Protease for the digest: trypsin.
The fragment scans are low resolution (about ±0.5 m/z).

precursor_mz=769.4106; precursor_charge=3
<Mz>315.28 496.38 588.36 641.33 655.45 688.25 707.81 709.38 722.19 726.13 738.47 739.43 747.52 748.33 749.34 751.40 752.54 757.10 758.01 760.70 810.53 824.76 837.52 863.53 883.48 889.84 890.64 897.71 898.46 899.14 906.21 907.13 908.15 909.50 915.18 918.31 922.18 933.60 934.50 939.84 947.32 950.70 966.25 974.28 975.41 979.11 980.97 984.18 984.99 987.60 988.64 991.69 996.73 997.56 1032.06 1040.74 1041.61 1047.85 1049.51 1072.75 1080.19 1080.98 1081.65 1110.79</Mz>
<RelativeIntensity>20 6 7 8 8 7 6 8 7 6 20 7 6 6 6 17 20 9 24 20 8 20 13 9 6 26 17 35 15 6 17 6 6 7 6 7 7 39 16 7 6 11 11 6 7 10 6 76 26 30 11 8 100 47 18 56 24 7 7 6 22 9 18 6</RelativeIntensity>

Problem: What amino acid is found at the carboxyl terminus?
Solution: Lysine, written K.

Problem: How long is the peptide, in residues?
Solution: 21 residues.

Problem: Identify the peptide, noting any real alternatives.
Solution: LLITSMKPIIM[Oxidation]DANDYGVPAK
Est. probability: 99%

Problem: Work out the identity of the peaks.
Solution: 315.28 is y3 +PAK, 749.34 is y7, 863.53 is y8 +N, 1049.51 is y10 +DA, 655.45 is y12++ +IM[Oxidation], 760.70 is y14++ +PI, 824.76 is y15++ +K, 889.84 is y16++ +M, 933.60 is y17++ +S, 984.18 is y18++ +T, 1040.74 is y19++ +I, 1110.79 is b10, 996.73 is b18++, 751.40 is y14-H2O++, 641.33 is b6-H2O, 987.60 is b18-H2O++